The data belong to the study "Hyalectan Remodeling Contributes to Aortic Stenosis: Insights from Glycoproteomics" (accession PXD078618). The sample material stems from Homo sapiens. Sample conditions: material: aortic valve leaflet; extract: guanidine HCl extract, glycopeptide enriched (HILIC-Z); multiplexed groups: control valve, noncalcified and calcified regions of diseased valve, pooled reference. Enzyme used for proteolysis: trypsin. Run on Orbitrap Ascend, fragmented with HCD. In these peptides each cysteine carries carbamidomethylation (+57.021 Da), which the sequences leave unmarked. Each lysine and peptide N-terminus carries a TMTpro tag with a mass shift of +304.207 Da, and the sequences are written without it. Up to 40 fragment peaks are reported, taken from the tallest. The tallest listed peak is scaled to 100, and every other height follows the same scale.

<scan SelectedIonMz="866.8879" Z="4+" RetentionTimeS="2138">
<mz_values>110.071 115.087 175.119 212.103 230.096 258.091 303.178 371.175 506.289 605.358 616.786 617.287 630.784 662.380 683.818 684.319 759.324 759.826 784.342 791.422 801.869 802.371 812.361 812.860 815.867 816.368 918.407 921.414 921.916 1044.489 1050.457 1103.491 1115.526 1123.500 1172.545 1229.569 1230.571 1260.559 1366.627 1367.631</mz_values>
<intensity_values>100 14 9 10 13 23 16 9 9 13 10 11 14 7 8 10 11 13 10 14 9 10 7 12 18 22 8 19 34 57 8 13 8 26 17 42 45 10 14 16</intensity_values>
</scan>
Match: GSGVGECGDHPCLPNPCHGGAPCQNLEAGR (almost certain, 99%)
PTMs: only the fixed ones
Formula: C133[13C]7H219N45[15N]2O48S4
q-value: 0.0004
From protein: Agrin (AGRN, O00468)
Residues: 1542-1571
Protein's organism: Homo sapiens
Measured neutral mass: 3463.522 Da
Assigned peaks:
mz,ion
110.071,imm. H
1044.489,y9
1230.571,y12 M+1
1229.569,y12
921.916,b15²⁺ M+1
1123.500,b9
258.091,int PC
816.368,b13²⁺ M+1
921.414,b15²⁺
815.867,b13²⁺
1172.545,y11
303.178,y3
1367.631,y13 M+1
630.784,b10²⁺
791.422,b6
1366.627,y13
605.358,b4
759.826,b12²⁺ M+1
230.096,int PC-CO
812.860,y15²⁺ M+1
759.324,b12²⁺
1260.559,b10
212.103,int PN
684.319,y13²⁺ M+1
371.175,int PCL
175.119,y1
506.289,b3
683.818,y13²⁺
1115.526,y10
662.380,b5
812.361,y15²⁺